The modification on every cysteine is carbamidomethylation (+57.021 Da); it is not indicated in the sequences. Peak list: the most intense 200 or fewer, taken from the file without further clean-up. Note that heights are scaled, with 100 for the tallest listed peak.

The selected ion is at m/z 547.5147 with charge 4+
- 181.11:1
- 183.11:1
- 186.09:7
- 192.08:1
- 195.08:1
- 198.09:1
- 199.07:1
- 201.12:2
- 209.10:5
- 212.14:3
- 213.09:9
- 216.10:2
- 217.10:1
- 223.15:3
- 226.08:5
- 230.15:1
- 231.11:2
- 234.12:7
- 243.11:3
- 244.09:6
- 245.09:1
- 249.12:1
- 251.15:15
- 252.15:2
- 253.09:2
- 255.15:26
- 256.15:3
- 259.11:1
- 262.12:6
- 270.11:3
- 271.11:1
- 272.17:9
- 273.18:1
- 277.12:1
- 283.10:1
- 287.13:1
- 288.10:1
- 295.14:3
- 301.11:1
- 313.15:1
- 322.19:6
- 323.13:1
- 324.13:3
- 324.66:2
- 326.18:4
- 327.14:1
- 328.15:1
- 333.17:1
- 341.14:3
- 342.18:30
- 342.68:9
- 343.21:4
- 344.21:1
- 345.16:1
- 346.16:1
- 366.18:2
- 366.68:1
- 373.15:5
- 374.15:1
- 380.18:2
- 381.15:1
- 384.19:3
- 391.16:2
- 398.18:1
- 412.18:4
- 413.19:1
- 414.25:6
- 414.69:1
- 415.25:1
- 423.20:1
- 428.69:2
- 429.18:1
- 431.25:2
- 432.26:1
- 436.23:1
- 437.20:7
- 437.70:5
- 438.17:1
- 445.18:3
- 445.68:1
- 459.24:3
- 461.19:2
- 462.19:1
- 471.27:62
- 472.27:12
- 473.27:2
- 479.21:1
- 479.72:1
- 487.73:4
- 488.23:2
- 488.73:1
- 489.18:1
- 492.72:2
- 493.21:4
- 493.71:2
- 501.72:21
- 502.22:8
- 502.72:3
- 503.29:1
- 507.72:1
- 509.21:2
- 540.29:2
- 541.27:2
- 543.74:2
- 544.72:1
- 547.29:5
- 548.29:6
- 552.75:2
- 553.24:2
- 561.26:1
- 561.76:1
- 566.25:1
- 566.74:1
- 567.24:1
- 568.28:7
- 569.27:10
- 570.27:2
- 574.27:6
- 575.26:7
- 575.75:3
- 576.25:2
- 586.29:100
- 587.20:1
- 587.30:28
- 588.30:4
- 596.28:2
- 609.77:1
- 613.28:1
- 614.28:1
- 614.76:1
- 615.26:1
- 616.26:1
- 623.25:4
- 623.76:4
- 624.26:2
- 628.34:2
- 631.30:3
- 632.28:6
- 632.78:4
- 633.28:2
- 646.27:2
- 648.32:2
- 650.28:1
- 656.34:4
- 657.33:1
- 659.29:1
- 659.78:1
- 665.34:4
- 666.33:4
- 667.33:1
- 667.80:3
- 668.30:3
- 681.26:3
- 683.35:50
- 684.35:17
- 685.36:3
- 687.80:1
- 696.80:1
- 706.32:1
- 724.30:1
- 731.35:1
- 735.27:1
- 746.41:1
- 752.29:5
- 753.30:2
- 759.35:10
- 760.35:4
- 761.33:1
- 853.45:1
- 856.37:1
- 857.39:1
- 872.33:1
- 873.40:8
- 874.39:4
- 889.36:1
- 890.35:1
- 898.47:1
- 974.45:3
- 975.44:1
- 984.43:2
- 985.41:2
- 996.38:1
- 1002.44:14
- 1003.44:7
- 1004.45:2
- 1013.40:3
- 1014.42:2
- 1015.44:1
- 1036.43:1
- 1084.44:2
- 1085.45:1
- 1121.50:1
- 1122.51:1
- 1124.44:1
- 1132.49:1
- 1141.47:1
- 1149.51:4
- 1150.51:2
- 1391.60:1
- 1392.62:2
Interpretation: LHAHDGQNEFNAGLPN[Deamidated]GAAPR
P(correct): 99%
Modified residues: deamidation on N16 | Elemental formula: C93H139N31O31 | Calculated mass: 2186.0253 Da | Precursor mass error: +2.0 ppm | Explained intensity: 81% | Bond coverage: 18 of 20 | Source protein: Dynein regulatory complex protein 1 C-terminal domain-containing protein (LMXM_36_6590, E9AU95) | Residues: 23-43 | Observed mass: 2186.030 Da | Order taken from the database: L1-H2, P20-R21
Fragment matches:
ion	m/z
y6	586.29
y5	471.27
y7	683.35
y7 2+	342.18
y6 iso1	587.30
y2-NH3	255.15
b9 2+	501.72
y7 iso1	684.35
b2	251.15
b9	1002.44
y5 iso1	472.27
y6-NH3	569.27
b7	759.35
y2	272.17
int. PN[Deamidated]	213.09
y7 2+ iso1	342.68
b9 2+ iso1	502.22
b8	873.40
b9 iso1	1003.44
b8 2+	437.20
b10 2+	575.26
int. GQ	186.09
int. FN-CO	234.12
b11 2+	632.28
b5	574.27
y4	414.25
int. NE	244.09
b3	322.19
int. FN	262.12
int. NEF-H2O	373.15
int. NE-H2O	226.08
b8 2+ iso1	437.70
int. HA	209.10
y3	343.21
b7 iso1	760.35
y3-NH3	326.18
b10	1149.51
b11 2+ iso1	632.78
b9-NH3 2+	493.21
int. PN[Deamidated]GAA	412.18
y6 iso2	588.30
b11-NH3 2+	623.76
int. PN[Deamidated]G	270.11
int. QN	243.11
b4	459.24
a2	223.15
int. AHD	324.13
b12 2+ iso1	668.30
b12 2+	667.80
y2-NH3 iso1	256.15
int. PN[Deamidated]GA	341.14
y7 iso2	685.36
b6	631.30
a9	974.45
b9 2+ iso2	502.72
int. HD	253.09
b10 iso1	1150.51
b11-NH3 2+ iso1	624.26
int. NE-CO	216.10
b8-NH3 2+	428.69
y6-NH3 iso1	570.27
int. NEF	391.16
y5 iso2	473.27
b9-NH3	985.41
int. HAHD	461.19
b9 iso2	1004.45
b7 2+	380.18
b9-H2O 2+	492.72
b11 2+ iso2	633.28
b2 iso1	252.15
a4	431.25
b9-H2O	984.43
int. EF-H2O	259.11
int. HA-CO	181.11
y2 iso1	273.18
b13	1391.60
b12-NH3 2+	659.29
b10-NH3 2+ iso1	567.24
a9 iso1	975.44
b6-H2O	613.28
int. HDGQ	438.17
int. NE iso1	245.09
b10-H2O 2+	566.25
y9	853.45
int. HAHD iso1	462.19
int. PN[Deamidated]GAA iso1	413.19
int. NEF-H2O iso1	374.15
int. EF-CO	249.12
int. HAH	346.16
b8-NH3	856.37
b10-NH3 2+	566.74
b13-NH3 2+	687.80
a4 iso1	432.26
b10-NH3	1132.49
int. DGQ	301.11
int. GQNE	429.18
int. AHDG	381.15
y4 iso1	415.25
int. EF	277.12

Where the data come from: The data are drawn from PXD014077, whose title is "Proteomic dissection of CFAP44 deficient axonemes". The sample under study is from Leishmania mexicana MHOM/GT/2001/U1103. Recorded for this sample: strain: MHOM/GT/2001/U1103 Cas9 T7; material: flagellar skeletons (axonemes) of promastigotes; genotype: parental (Cas9 T7); extract: detergent- and salt-insoluble flagellar skeleton fraction. Peptides were produced with trypsin as the protease. Spectra were recorded on Q Exactive using HCD fragmentation.